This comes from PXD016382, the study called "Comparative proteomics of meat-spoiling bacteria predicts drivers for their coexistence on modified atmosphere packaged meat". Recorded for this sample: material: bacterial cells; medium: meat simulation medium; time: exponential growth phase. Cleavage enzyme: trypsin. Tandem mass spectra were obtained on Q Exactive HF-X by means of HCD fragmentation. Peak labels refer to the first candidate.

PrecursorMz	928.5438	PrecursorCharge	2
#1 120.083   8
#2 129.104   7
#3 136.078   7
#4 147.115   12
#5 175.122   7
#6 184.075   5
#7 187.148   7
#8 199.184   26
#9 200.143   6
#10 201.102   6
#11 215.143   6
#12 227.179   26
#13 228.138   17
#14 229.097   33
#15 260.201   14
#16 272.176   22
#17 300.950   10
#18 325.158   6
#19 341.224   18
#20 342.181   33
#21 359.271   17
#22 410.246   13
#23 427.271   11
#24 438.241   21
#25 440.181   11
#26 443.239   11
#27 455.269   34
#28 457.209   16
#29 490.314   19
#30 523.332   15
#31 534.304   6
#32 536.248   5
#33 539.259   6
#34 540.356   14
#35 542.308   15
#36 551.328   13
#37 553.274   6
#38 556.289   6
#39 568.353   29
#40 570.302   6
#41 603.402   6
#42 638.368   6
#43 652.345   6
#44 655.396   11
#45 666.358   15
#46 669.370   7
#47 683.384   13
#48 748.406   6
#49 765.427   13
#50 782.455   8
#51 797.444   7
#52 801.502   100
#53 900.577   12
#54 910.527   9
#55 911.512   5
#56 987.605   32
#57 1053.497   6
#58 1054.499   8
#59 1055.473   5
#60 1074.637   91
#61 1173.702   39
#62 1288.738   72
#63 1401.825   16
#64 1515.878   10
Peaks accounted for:
147.115,y1
260.201,y2
359.271,y3
490.314,y4
603.402,y5
801.502,y7
900.577,y8
987.605,y9
1074.637,y10
1173.702,y11
1288.738,y12
1401.825,y13
1515.878,y14
227.179,b2
341.224,b3
455.269,b4
568.353,b5
683.384,b6
782.455,b7
129.104,y1-H2O
438.241,b4-NH3
551.328,b5-NH3
666.358,b6-NH3
765.427,b7-NH3
199.184,a2
427.271,a4
540.356,a5
187.148,int(TL-CO)
200.143,int(LN-CO)
201.102,int(NN-CO)
215.143,int(TL)
228.138,int(LN)
229.097,int(NN)
342.181,int(LNN)
443.239,int(PTLM)
457.209,int(NNLD)
542.308,int(PTLMV)
655.396,int(PTLMVI)
First choice: LLNNLDVSSVPTLMVIK - firm
Formula: C83H146N20O25S
Calculated mass: 1855.0489 Da
Error: +13.0 ppm
Cleavages seen: 14 of 16
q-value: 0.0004
Measured neutral mass: 1855.073 Da